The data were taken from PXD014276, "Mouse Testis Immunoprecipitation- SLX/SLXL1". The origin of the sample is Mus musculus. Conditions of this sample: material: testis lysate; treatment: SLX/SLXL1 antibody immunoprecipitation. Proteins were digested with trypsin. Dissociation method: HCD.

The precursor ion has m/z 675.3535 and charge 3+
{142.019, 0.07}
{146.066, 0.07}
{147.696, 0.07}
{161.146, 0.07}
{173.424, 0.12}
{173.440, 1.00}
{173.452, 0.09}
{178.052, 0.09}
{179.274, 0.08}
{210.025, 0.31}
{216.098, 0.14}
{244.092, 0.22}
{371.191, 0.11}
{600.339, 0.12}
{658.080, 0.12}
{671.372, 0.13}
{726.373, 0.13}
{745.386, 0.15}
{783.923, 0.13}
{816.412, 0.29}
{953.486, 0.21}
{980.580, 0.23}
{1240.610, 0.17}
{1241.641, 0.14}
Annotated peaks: 745.386 [y6], 816.412 [y7], 953.486 [y8], 1240.610 [y11], 783.923 [y14²⁺], 244.092 [b2], 216.098 [a2]
Proposed peptide: NELTVQVSSLHAALEQER [strong]
Calculated monoisotopic mass: 2023.0334 Da
Bond coverage: 6 of 17
Protein match: G kinase-anchoring protein 1 (Gkap1, Q9JMB0)
Protein positions: 320-337
Residues the ladder does not order: N1-E2, L3-T4, V5-V7, S8-L10, A13-R18
Likely also present: QLEPLVAPLADGK [z=2] - 371.191 [b3], 600.339 [y6], 671.372 [y7], 980.580 [y10]